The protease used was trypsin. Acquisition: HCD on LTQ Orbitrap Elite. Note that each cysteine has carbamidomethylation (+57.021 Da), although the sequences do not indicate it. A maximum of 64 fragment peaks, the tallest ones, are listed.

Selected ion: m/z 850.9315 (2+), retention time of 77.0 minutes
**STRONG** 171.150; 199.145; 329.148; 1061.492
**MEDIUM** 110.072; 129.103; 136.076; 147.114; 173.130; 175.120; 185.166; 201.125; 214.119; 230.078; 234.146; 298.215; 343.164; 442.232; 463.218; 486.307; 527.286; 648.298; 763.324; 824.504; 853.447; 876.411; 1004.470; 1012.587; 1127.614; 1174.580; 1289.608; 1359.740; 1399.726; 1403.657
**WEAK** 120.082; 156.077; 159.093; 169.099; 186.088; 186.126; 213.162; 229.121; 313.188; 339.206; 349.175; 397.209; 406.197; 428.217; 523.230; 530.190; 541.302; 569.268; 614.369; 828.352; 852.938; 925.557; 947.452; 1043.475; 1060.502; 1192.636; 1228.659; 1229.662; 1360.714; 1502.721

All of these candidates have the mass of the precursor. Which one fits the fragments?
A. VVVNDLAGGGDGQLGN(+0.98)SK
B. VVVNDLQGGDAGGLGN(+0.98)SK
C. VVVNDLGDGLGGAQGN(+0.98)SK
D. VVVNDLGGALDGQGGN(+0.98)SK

Answer: D, VVVNDLGGALDGQGGN(+0.98)SK.

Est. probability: 0.99
What each peak is: {"199.145": "b2+", "171.150": "a2+", "1061.492": "y12+", "329.148": "internal VND", "648.298": "y7+", "201.125": "internal DL-CO", "234.146": "y2+", "129.103": "y1-H2O+", "463.218": "y5+", "763.324": "y8+", "1004.470": "y11+", "876.411": "y9+", "147.114": "y1+", "527.286": "b5+", "1174.580": "y13+", "230.078": "internal ND", "1403.657": "y15+", "1289.608": "y14+", "343.164": "internal NDL", "214.119": "internal VN", "442.232": "internal VNDL", "298.215": "b3+", "1502.721": "y16+", "186.088": "internal GQ", "406.197": "y4+", "947.452": "y10+", "428.217": "internal VVND", "313.188": "internal VVN", "1043.475": "y12-H2O+", "349.175": "y3+", "229.121": "internal DL", "186.126": "internal VN-CO"}